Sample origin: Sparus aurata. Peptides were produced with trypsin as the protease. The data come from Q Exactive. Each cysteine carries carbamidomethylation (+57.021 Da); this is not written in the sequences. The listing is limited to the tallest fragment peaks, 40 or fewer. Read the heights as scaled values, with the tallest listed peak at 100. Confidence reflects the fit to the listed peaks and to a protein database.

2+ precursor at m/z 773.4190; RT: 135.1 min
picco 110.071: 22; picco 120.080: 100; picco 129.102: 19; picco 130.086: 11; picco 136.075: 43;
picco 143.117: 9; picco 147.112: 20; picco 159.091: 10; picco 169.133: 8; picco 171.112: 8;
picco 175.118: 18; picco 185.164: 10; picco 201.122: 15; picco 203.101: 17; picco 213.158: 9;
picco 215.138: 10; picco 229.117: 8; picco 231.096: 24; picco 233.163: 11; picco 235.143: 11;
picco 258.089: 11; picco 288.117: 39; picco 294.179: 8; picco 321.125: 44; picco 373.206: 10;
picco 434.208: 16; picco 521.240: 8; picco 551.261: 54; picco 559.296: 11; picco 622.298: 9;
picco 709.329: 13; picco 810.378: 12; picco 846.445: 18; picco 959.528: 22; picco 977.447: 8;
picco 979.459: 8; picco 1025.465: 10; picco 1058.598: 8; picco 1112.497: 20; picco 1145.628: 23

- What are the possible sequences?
  TEGLSVLNQAMAAIK - 0.99

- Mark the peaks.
  147.112 y1+ +K
846.445 y8+
959.528 y9+ +L
1058.598 y10+ +V
1145.628 y11+ +S
231.096 b2+ +TE
288.117 b3+ +G
129.102 y1-H2O+
130.086 y1-NH3+
203.101 a2+

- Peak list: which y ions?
  y1, y8, y9, y10 and y11.

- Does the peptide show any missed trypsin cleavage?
  The peptide contains none.

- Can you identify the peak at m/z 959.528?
  Ion: y9+. m/z: 959.528. Corresponds to the last 9 residues (LNQAMAAIK), charge 1+.

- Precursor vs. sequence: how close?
  The mass error is +0.1 ppm, as the calculated m/z is 773.4189.